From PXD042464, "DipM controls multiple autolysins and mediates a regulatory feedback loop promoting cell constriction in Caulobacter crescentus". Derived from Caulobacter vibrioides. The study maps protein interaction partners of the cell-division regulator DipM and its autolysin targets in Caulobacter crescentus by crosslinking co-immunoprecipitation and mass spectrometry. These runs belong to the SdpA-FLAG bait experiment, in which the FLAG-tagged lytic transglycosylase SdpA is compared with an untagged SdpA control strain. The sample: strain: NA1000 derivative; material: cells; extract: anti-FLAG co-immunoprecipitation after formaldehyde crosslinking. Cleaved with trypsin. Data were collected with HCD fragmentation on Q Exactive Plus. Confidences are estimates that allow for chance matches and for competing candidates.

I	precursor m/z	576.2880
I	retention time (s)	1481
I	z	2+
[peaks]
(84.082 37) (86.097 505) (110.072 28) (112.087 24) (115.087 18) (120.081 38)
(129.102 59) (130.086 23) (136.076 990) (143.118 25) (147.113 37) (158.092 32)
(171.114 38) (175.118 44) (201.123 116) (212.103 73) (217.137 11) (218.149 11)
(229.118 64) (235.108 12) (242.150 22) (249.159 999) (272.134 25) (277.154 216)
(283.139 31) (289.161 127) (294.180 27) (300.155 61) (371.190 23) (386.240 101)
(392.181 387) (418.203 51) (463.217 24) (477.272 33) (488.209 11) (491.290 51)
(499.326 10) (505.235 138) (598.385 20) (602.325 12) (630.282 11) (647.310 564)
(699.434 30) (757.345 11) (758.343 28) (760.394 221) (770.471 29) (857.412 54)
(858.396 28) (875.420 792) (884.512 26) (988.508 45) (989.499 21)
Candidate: YIDIAASEGGR
Estimated probability: 0.99
Calculated mass: 1150.5619 Da
Precursor error: -0.4 ppm
Bond coverage: 8 of 10
Protein: Alpha-ketoglutaric semialdehyde dehydrogenase xylA (xylA, A0A0H3C801)
Organism: Caulobacter vibrioides
Residues the ladder does not order: none
Ions assigned: 86.097 immonium L/I, 112.087 immonium R-NH3, 136.076 immonium Y, 158.092 y1-NH3, 175.118 y1, 201.123 internal-ID-CO, 229.118 internal-ID, 249.159 a2, 272.134 y3-NH3, 277.154 b2, 289.161 y3, 300.155 internal-DIA, 371.190 internal-DIAA, 392.181 b3, 418.203 y4, 488.209 y5-NH3, 505.235 y5, 630.282 y7-NH3, 647.310 y7, 760.394 y8, 857.412 y9-H2O, 858.396 y9-NH3, 875.420 y9, 988.508 y10